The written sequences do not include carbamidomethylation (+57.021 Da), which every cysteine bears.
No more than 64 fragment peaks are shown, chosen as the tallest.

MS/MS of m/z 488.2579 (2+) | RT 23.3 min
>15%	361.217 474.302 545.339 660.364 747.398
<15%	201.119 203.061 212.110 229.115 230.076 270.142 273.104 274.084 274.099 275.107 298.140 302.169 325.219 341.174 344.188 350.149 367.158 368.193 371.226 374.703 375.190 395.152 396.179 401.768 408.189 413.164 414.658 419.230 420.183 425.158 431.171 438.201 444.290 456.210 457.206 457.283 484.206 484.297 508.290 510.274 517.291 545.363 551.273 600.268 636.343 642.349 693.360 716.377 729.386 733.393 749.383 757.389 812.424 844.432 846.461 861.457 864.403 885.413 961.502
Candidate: EVSDALSVR
How sure: almost certain
Molecular formula: C40H70N12O16
Bonds covered: 6 of 8
Species: Caulobacter vibrioides
Precursor neutral mass: 974.501 Da
Residues the ladder does not order: S7-R9
Labelled peaks:
201.12 a(2)+
229.12 b(2)+
274.10 int SDA
298.14 b(3)-H2O+
344.19 y(3)-NH3+
361.22 y(3)+
371.23 int ALSV
413.16 b(4)-H2O+
431.17 b(4)+
474.30 y(4)+
484.21 b(5)-H2O+
545.34 y(5)+
642.35 y(6)-H2O+
660.36 y(6)+
729.39 y(7)-H2O+
747.40 y(7)+
846.46 y(8)+

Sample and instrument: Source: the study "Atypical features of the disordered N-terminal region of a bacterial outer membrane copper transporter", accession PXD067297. Sample source (organism): Caulobacter vibrioides NA1000. The sample: strain: NA1000; medium: PYE. The protease here was trypsin. The instrument used was timsTOF Pro.